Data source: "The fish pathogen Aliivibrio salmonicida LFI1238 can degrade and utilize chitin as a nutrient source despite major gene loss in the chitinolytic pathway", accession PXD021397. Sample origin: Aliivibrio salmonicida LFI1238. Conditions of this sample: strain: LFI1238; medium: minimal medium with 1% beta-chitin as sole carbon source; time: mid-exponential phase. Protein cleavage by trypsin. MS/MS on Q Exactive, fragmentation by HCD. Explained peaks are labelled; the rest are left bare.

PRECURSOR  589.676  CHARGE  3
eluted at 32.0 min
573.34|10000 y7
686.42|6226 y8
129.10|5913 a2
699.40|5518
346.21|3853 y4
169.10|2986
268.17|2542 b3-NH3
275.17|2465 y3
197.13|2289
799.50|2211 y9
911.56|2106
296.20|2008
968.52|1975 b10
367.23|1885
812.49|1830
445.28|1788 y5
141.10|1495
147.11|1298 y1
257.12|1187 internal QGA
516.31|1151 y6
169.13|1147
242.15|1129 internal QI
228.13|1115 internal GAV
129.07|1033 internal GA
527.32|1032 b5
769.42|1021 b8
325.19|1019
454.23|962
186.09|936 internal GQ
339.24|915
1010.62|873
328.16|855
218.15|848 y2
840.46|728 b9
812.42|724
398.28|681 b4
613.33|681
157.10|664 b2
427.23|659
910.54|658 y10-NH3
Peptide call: GVKLEGQGAQILGAVAGAK (secure, 99%)
Mods: none
Chemical formula: C77H135N23O24
Calculated mass: 1766.0050 Da
Bond coverage: 14 of 18
Protein match: Fructose-bisphosphate aldolase (fbaA, B6EMW3)
Taxon: Aliivibrio salmonicida
Observed mass: 1766.006 Da
Order not fixed by the main ion series: G1-V2, K3-L4, G6-G8
Looks chimeric with: APVVLPAGVEVK/2 at m/z 589.86, with b2 169.10, b4 367.23, y7 699.40, y8 812.49, y9 911.56, y10 1010.62